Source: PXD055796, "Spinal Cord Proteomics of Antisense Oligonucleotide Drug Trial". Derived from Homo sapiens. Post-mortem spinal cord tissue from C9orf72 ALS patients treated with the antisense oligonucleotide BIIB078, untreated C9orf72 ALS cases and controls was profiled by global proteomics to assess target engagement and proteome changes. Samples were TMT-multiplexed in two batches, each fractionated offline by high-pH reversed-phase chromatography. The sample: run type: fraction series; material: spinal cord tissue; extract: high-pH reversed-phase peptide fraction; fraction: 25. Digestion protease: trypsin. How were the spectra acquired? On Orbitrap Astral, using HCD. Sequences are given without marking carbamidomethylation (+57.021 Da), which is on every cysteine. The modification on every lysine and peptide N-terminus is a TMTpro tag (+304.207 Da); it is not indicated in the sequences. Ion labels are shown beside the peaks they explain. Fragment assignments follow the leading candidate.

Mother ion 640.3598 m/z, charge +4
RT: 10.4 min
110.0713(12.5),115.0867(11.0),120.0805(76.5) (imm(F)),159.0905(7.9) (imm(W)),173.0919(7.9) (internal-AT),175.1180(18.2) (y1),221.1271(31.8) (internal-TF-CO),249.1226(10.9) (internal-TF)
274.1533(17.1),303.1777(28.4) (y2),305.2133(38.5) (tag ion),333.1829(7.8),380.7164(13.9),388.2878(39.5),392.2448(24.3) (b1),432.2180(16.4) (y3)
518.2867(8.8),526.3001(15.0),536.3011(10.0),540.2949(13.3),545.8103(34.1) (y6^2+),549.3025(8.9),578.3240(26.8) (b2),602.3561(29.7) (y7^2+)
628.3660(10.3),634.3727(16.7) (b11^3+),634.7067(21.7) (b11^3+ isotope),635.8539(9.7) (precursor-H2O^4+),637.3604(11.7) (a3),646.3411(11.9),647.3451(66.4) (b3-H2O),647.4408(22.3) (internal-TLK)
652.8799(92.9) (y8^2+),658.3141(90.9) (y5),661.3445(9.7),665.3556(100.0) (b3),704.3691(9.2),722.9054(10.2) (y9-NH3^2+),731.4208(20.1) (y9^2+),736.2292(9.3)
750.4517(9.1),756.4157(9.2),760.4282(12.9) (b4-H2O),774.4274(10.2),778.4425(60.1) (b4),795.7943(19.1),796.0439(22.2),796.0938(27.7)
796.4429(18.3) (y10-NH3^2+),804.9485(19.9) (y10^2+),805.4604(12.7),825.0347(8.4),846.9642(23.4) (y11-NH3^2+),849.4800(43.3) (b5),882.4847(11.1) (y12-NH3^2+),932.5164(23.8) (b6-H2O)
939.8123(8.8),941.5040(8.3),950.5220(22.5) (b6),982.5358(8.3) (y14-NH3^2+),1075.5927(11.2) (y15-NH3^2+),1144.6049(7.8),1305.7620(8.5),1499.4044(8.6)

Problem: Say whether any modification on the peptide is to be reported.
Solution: Yes, it has citrullination on R8.

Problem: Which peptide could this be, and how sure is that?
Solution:
#1 SWSLATFR[Deamidated]TLKPEEQR: 90%

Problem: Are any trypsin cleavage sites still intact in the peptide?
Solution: Count: 0.

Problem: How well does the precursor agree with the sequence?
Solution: That is an error of -1.9 ppm, since the calculated m/z is 640.3610.

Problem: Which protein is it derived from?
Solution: Plectin (PLEC, Q15149), residues 1045 to 1060.

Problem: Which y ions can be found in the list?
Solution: y1, y2, y3, y5, y6, y7, y8, y9 and y10.